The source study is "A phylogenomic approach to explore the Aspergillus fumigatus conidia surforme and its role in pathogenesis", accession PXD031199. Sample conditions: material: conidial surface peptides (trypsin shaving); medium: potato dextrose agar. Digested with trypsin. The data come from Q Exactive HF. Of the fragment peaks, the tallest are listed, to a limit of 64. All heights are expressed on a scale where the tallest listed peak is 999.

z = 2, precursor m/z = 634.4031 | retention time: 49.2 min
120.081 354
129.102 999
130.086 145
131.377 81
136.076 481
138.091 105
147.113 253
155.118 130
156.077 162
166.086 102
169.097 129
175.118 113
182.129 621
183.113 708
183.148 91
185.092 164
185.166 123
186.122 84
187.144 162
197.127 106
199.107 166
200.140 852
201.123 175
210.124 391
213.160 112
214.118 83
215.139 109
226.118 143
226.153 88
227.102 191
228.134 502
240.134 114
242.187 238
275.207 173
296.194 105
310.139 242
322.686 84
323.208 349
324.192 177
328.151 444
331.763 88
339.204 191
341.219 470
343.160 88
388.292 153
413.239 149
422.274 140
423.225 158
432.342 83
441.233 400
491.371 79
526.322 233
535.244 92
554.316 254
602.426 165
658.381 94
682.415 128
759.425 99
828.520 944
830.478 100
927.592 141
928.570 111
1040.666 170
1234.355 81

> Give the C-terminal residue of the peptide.
K (lysine).

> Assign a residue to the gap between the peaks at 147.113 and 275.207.
Measured gap 128.094 versus residue mass 128.095: a match to lysine (K).

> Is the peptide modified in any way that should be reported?
No modifications to list.

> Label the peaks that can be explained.
147.113 -> y1 +K | 275.207 -> y2 +K | 388.292 -> y3 +L | 602.426 -> y5 +TL | 828.520 -> y7 +PE | 927.592 -> y8 +V | 1040.666 -> y9 +L | 228.134 -> b2 +QV | 341.219 -> b3 +L | 129.102 -> y1-H2O | 130.086 -> y1-NH3 | 210.124 -> b2-H2O | 323.208 -> b3-H2O | 324.192 -> b3-NH3 | 422.274 -> b4-H2O | 200.140 -> a2 | 310.139 -> PET-H2O internal | 328.151 -> PET internal | 441.233 -> PETL internal | 554.316 -> PETLL internal | 682.415 -> PETLLK internal

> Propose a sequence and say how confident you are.
QVLVPETLLKK (secure, 99%)

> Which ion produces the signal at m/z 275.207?
m/z 275.207 is due to y2, that is, the last 2 residues (KK), charge 1+.